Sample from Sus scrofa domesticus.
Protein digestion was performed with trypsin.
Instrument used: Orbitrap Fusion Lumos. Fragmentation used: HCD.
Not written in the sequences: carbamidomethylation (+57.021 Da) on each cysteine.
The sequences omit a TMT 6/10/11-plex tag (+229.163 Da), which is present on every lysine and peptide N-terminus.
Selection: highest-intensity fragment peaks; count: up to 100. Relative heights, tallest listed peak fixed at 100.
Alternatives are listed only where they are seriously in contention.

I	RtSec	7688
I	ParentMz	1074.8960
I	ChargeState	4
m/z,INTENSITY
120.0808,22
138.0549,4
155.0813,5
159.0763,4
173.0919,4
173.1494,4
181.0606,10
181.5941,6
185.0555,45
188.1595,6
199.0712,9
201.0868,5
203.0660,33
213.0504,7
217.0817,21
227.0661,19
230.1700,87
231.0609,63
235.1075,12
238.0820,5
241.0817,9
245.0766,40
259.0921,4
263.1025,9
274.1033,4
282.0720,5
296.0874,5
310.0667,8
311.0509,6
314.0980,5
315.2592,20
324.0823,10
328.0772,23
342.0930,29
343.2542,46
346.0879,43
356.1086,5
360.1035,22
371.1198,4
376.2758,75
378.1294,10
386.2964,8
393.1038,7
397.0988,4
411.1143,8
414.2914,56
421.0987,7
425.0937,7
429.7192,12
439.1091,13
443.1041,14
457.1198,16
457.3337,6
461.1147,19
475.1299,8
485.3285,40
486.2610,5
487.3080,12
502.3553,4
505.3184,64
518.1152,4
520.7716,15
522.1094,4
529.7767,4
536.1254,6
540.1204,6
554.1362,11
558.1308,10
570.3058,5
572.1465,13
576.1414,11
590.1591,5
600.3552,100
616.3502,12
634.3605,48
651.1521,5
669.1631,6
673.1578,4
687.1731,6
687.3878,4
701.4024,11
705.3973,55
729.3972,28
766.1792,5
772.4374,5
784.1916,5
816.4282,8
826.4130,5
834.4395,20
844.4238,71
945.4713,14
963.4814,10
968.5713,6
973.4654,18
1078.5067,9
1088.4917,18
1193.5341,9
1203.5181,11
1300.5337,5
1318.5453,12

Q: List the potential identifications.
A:
1. LAADEDEDDDEDDDDDDEDDDDDDFDDEEAEEK	high, 99%

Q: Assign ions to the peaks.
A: {"600.3552": "b4", "230.1700": "whole tag", "376.2758": "y1", "844.4238": "b6", "505.3184": "y2", "231.0609": "int. DD", "414.2914": "b2", "705.3973": "y4", "634.3605": "y3", "343.2542": "b1", "346.0879": "int. DDD", "485.3285": "b3", "245.0766": "int. DE", "203.0660": "int. DD-CO", "342.0930": "int. DED-H2O", "729.3972": "b5", "360.1035": "int. DED", "120.0808": "imm(F)", "217.0817": "int. DE-CO", "834.4395": "y5", "315.2592": "a1", "227.0661": "int. DE-H2O", "461.1147": "int. DDDD", "973.4654": "b7", "1088.4917": "b8", "945.4713": "y6-H2O", "616.3502": "y3-H2O", "1318.5453": "b10", "235.1075": "int. DF-CO", "487.3080": "y2-H2O", "1203.5181": "b9", "701.4024": "a5", "963.4814": "y6", "378.1294": "int. DDF", "1193.5341": "y8", "263.1025": "int. DF", "241.0817": "int. EE-H2O", "1078.5067": "y7", "386.2964": "a2", "475.1299": "int. DEDD", "816.4282": "y5-H2O", "457.3337": "a3", "826.4130": "b6-H2O", "201.0868": "int. EA", "1300.5337": "b10-H2O", "173.0919": "int. EA-CO", "259.0921": "int. EE", "687.3878": "y4-H2O"}

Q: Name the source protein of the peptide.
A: Nucleophosmin (NPM1, A0A8D0WG15), residues 158 to 190.